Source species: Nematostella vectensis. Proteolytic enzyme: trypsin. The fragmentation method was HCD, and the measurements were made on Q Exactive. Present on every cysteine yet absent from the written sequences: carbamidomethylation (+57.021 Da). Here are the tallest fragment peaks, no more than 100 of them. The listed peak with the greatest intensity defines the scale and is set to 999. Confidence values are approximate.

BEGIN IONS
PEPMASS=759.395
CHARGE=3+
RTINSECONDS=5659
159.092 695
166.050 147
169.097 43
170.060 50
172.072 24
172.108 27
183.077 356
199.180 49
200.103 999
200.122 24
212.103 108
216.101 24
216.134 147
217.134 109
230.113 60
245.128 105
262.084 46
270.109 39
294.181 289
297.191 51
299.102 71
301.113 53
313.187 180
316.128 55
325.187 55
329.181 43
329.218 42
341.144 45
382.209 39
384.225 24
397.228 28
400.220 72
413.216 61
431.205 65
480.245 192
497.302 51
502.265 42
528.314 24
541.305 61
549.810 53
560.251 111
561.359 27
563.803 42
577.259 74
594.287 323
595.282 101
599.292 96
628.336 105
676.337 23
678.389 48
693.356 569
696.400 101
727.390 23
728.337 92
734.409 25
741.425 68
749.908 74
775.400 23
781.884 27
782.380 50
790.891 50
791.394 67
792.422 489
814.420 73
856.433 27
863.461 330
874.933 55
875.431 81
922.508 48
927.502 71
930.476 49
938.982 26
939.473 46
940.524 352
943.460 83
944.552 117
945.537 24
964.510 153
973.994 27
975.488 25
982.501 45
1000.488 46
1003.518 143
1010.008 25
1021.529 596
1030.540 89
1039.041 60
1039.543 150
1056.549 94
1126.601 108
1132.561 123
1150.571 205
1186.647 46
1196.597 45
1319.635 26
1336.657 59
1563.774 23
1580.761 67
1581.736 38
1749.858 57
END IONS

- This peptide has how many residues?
  It has 21 residues.

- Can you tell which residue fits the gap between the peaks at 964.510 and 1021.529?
  The distance between the peaks is 57.019, which fits the residue mass of glycine (G), 57.021.

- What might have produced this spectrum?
  #1 AQISKPAPFWEGTAVVNGEFK, probability 0.99

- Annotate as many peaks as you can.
  159.092 -> W immonium, 169.097 -> int PA, 172.072 -> int NG, 172.108 -> a2, 183.077 -> b2-NH3, 200.103 -> b2, 212.103 -> int GTA-H2O, 216.134 -> int SK, 217.134 -> int PF-CO, 230.113 -> int GTA, 245.128 -> int PF, 294.181 -> y2, 297.191 -> int KPA, 301.113 -> int NGE, 313.187 -> b3, 316.128 -> int WE, 329.181 -> int QIS, 329.218 -> int ISK, 382.209 -> b4-H2O, 384.225 -> int SKPA, 397.228 -> b8^2+, 400.220 -> b4, 413.216 -> int PAPF, 431.205 -> int PFW, 480.245 -> y4, 502.265 -> y10-H2O^2+, 528.314 -> b5, 560.251 -> int PFWE, 563.803 -> b10^2+, 577.259 -> y5-NH3, 594.287 -> y5, 678.389 -> b7-H2O, 693.356 -> y6, 696.400 -> b7, 728.337 -> int PAPFWE, 775.400 -> y7-NH3, 781.884 -> y14-H2O^2+, 782.380 -> y14-NH3^2+, 790.891 -> y14^2+, 791.394 -> y14^2+ 13C, 792.422 -> y7, 863.461 -> y8, 874.933 -> y16^2+, 875.431 -> y16^2+ 13C, 922.508 -> b9-H2O, 930.476 -> y17-NH3^2+, 938.982 -> y17^2+, 940.524 -> b9, 964.510 -> y9, 973.994 -> y18-NH3^2+, 982.501 -> y18^2+, 1003.518 -> y10-H2O, 1021.529 -> y10, 1039.041 -> y19^2+, 1126.601 -> b10, 1132.561 -> y11-H2O, 1150.571 -> y11, 1319.635 -> y12-NH3, 1336.657 -> y12, 1580.761 -> y14

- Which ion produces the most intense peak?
  m/z 200.103 is labelled b2, which refers to the first 2 residues (AQ), charge 1+.